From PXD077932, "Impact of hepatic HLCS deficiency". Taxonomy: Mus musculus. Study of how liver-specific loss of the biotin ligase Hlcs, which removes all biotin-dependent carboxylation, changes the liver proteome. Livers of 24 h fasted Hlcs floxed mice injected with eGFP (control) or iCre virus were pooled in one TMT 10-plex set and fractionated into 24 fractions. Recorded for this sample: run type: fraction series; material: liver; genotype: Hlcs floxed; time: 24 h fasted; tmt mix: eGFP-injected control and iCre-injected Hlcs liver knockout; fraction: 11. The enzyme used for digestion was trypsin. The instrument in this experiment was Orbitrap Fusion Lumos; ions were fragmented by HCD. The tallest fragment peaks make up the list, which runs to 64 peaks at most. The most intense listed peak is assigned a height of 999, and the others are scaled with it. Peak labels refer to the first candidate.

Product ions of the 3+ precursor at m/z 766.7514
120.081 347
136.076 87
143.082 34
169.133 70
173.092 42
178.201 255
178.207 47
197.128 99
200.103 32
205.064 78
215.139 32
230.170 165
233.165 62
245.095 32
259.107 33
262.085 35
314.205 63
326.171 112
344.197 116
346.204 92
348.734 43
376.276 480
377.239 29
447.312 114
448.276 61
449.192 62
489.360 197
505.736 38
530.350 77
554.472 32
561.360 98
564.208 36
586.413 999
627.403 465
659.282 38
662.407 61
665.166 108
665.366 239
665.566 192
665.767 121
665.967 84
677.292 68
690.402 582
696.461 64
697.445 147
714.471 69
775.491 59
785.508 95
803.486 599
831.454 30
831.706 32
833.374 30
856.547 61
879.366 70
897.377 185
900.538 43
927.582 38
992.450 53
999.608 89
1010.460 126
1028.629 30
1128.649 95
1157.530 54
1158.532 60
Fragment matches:
imm F: 120.081
imm Y: 136.076
internal-AA: 143.082
internal-TA: 173.092
internal-LT-H2O: 197.128
internal-AQ: 200.103
b2: 205.064
internal-LT: 215.139
intact tag: 230.170
b3: 262.085
y1: 376.276
y2: 489.360
b7: 564.208
y3: 586.413
b8-H2O: 659.282
b8: 677.292
y4-H2O: 696.461
y4-NH3: 697.445
y4: 714.471
y5: 785.508
b10-CH4SO: 833.374
y6: 856.547
b10-H2O: 879.366
b10: 897.377
y7: 927.582
b11-H2O: 992.450
b11: 1010.460
y8: 1028.629
b12: 1157.530
b12 M+1: 1158.532
Candidates, best first:
1) M(ox)GGSSGALYGLFLTAAAQPLK(tmt) (prob. 0.99)
Modified residues: oxidation on M1 and a TMT 6/10/11-plex tag on K21; Calculated monoisotopic mass: 2297.2292 Da; Cleavages seen: 15 of 20; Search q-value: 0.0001; Source protein: Triokinase/FMN cyclase (Tkfc, Q8VC30); Location: 443-463; Species: Mus musculus; Order not fixed by the main ion series: M1-G2, S4-A7, Y9-G10